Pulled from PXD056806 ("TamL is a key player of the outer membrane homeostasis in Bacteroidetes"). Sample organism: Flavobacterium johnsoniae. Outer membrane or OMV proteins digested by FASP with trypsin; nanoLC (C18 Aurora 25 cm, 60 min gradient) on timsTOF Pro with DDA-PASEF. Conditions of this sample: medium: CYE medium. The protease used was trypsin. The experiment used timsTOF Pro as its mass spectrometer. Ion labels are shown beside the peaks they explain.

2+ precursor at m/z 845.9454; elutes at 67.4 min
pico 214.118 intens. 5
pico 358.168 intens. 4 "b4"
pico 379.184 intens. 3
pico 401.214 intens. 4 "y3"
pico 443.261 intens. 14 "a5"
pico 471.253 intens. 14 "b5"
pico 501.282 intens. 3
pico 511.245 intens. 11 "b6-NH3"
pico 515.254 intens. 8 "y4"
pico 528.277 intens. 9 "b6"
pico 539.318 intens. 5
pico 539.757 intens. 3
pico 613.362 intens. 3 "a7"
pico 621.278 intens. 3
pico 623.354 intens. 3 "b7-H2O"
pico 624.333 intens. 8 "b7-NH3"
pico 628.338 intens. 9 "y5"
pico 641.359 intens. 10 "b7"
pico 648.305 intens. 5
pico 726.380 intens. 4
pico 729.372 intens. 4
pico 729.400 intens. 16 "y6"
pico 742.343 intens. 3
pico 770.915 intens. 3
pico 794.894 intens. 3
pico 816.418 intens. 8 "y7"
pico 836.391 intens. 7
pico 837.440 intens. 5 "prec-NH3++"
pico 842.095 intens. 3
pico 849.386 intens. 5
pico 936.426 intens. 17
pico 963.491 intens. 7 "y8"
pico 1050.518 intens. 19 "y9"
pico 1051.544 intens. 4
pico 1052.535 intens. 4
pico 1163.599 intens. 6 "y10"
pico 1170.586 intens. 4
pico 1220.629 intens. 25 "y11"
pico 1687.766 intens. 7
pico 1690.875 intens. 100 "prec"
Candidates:
1. VGSNIGISFSTINPER, very high
Formula: C73H119N21O25
Intensity explained: 75%
Bonds covered: 10 of 15
Observed mass: 1689.876 Da
Order taken from the database: V1-N4, P14-R16